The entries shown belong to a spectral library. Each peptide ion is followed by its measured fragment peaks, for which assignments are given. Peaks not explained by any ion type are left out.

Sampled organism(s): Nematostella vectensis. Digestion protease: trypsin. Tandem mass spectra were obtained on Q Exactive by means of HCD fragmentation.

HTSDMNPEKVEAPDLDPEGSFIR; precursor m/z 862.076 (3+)
211.117/5.3 [a2],
213.087/10.8 [internal PD],
227.103/9.0 [internal PE],
239.114/41.2 [b2],
300.154/5.0 [internal VEA],
355.197/10.1 [internal PEK],
403.213/6.8 [y7^2],
561.260/10.1 [b10-H2O^2],
561.754/6.4 [b10-NH3^2],
570.263/14.6 [b10^2],
572.216/9.9 [b5],
579.327/12.2 [y5],
623.312/13.3 [y11^2],
625.773/5.1 [b11-H2O^2],
634.785/11.8 [b11^2],
654.347/19.2 [internal PEKVEA],
658.821/6.3 [y12^2],
661.293/7.9 [b12-H2O^2],
668.246/11.0 [b6-H2O],
669.235/5.0 [b6-NH3],
670.308/13.2 [b12^2],
686.258/43.5 [b6],
805.423/100.0 [y7],
856.066/9.0 [precursor-H2O^3],
890.396/9.4 [b16^2],
894.333/6.4 [b8-H2O],
912.352/26.0 [b8],
920.449/15.7 [y8],
1033.539/15.1 [y9],
1040.437/6.5 [b9],
1173.568/8.0 [y21^2],
1245.616/79.1 [y11],
1268.548/6.0 [b11],
1316.654/22.8 [y12],
1339.604/14.1 [b12],
1445.694/21.6 [y13],
1544.764/12.9 [y14]
Confidence: high